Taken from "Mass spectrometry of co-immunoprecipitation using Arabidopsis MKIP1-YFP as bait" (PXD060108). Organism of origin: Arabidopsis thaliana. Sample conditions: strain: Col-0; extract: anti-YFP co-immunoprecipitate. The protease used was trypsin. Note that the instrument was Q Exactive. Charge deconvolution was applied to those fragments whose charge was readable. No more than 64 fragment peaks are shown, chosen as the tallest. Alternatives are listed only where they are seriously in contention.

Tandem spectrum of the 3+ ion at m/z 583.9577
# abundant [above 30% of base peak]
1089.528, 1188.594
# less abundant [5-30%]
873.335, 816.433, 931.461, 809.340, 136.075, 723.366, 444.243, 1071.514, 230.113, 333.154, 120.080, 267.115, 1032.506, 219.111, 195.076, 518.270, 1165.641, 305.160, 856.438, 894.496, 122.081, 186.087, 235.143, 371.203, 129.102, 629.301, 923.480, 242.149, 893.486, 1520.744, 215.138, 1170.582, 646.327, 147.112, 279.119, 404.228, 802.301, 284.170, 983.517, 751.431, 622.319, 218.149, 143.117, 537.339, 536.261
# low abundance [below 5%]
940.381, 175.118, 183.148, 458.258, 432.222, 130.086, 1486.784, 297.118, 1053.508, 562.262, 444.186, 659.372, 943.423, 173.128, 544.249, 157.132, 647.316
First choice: TQGGAFVGTDGLQFSHK
Probability: 0.99
Alternatives: none
Modifications: none
Formula: C77H116N22O25
Theoretical neutral mass: 1748.8482 Da
Mass error: +1.8 ppm
Cleavages seen: 11 of 16
Residues the ladder does not order: T1-Q2, G3-F6, G11-L12
Peak labels:
  120.080 Imm-F
  129.102 y1-H2O
  130.086 y1-NH3
  147.112 y1
  186.087 int QG
  219.111 int AF
  230.113 b2
  242.149 int LQ
  284.170 y2
  333.154 int GGAF
  371.203 y3
  518.270 y4
  536.261 y10-H2O^2
  544.249 b6-H2O
  562.262 b6
  629.301 y5-NH3
  646.327 y5
  723.366 y14-H2O^2
  816.433 y7
  931.461 y8
  1032.506 y9
  1071.514 y10-H2O
  1089.528 y10
  1170.582 y11-H2O
  1188.594 y11
  1520.744 y15